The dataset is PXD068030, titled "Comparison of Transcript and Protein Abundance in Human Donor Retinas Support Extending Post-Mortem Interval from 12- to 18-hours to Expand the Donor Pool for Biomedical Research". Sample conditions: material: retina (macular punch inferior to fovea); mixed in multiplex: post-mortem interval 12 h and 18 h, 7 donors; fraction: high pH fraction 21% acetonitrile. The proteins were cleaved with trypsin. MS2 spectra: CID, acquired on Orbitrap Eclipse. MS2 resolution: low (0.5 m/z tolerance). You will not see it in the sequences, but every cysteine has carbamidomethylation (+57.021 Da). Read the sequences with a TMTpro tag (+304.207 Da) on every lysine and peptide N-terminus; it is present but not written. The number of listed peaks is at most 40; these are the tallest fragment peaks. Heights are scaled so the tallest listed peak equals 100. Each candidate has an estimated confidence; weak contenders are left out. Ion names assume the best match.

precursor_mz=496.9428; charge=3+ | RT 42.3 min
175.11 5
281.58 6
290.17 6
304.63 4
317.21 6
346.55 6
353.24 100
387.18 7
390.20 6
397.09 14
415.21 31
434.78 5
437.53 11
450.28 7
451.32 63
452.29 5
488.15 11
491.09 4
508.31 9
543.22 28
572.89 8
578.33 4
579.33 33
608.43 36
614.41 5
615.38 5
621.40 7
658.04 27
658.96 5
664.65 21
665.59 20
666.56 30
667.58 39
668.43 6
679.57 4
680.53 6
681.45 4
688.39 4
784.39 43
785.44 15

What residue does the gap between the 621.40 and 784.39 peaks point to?
Difference 162.99, in line with tyrosine (Y) (residue mass 163.06).

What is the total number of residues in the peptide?
It contains 9 residues.

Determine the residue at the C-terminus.
R (arginine).

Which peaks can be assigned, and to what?
175.11 [y1 +R], 508.31 [y4 +YAV], 621.40 [y5 +L], 784.39 [y6 +Y], 450.28 [y7^2 +D], 353.24 [b3^2 +RED], 434.78 [b4^2 +Y], 572.89 [b6^2 +LY], 608.43 [b7^2 +A], 658.04 [b8^2 +V], 688.39 [b3-NH3], 785.44 [y6 13C]

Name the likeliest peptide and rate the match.
REDYLYAVR 99%